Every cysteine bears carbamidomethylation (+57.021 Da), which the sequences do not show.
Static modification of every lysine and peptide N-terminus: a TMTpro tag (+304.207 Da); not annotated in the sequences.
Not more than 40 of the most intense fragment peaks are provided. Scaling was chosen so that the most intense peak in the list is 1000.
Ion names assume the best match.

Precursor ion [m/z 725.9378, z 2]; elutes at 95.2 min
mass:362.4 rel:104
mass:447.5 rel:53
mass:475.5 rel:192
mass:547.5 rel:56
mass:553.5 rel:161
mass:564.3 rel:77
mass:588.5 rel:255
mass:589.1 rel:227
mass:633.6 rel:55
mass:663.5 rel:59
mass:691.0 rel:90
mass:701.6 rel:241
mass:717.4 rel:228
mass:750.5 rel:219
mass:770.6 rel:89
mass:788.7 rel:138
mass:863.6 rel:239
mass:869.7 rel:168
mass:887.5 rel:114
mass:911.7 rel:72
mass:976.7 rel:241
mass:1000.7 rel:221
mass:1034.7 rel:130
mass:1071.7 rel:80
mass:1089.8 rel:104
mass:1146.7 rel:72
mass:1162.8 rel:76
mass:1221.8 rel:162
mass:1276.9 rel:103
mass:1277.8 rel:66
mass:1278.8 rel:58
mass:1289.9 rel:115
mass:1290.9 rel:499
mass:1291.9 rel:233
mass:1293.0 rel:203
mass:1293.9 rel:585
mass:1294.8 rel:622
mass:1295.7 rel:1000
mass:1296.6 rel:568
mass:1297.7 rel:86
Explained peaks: 564.3 is y4, 663.5 is y5, 750.5 is y6, 863.6 is y7, 976.7 is y8, 1089.8 is y9, 362.4 is b1, 475.5 is b2, 588.5 is b3, 701.6 is b4, 788.7 is b5, 1034.7 is b7, 1162.8 is b8, 1276.9 is b9, 547.5 is y4-NH3, 1071.7 is y9-H2O, 770.6 is b5-H2O, 869.7 is b6-H2O, 447.5 is a2, 717.4 is precursor-H2O++, 1277.8 is b9 M+1
Shortlist:
#1 GLLLSVFQNR (confident, 99%)
Error: -1.2 ppm; Bonds covered: 9 of 9; Protein match: Myo-inositol 2-dehydrogenase (KY5_3005, A0A291Q973); Taxon: Streptomyces formicae; Order not fixed by the main ion series: none

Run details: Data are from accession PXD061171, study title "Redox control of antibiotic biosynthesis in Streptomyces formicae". Organism of origin: Streptomyces formicae. The sample: material: whole-cell biomass; medium: SFM agar; time: 5 days growth. The sample was digested using trypsin. Spectra were recorded on Orbitrap Eclipse using CID fragmentation. Low-resolution MS/MS; allow 0.5 m/z on fragment masses.